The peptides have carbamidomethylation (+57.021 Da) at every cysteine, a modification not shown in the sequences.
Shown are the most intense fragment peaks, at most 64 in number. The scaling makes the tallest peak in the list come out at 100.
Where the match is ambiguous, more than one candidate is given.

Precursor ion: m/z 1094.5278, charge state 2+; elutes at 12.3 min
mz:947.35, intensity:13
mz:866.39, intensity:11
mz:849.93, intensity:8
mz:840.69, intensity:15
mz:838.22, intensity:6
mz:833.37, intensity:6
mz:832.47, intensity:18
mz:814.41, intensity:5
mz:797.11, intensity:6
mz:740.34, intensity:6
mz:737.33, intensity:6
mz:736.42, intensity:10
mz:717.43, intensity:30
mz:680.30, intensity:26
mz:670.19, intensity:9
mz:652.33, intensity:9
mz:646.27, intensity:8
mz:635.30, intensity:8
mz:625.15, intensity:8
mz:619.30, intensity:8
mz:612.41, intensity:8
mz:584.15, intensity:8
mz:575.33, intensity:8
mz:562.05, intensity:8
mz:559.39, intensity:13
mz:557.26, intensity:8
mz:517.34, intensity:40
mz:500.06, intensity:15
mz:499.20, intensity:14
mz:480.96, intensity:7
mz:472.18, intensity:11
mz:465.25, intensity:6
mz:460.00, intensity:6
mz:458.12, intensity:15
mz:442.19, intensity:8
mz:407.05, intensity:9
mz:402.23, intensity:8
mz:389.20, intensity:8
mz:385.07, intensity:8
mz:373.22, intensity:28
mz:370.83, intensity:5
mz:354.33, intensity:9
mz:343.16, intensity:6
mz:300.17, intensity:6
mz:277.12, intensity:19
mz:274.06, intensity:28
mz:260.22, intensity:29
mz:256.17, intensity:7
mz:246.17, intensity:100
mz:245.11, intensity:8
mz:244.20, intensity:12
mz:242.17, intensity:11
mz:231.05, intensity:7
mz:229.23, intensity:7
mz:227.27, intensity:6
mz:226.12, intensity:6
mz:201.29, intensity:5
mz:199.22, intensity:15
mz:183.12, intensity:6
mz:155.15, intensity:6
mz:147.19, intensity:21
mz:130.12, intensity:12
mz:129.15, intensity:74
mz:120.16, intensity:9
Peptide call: CLKDYGEFEVDDGTSVLLK (high, 99%)
Share of listed intensity explained: 61%; Stretches of unproven order: C1-L2, F8-V10, G13-T14, S15-V16
Labelled peaks:
imm F 120.16
y(1)-H2O 129.15
y(1) 147.19
y(2)-H2O 242.17
a(2) 246.17
b(2)-H2O 256.17
y(2) 260.22
b(2) 274.06
y(3) 373.22
b(3)-NH3 385.07
b(3) 402.23
b(4)-H2O 499.20
b(4) 517.34
y(5) 559.39
a(5) 652.33
b(5) 680.30
y(7) 717.43
b(12)(2+) 736.42
b(6) 737.33
y(8)-H2O 814.41
y(8) 832.47
y(8) M+1 833.37
b(7) 866.39
y(9) 947.35

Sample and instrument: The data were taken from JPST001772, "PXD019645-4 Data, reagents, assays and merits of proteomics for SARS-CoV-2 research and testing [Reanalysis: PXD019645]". Protein digestion was performed with trypsin. Instrument for these spectra: Orbitrap Fusion Lumos. The fragment scans are low resolution (about ±0.5 m/z).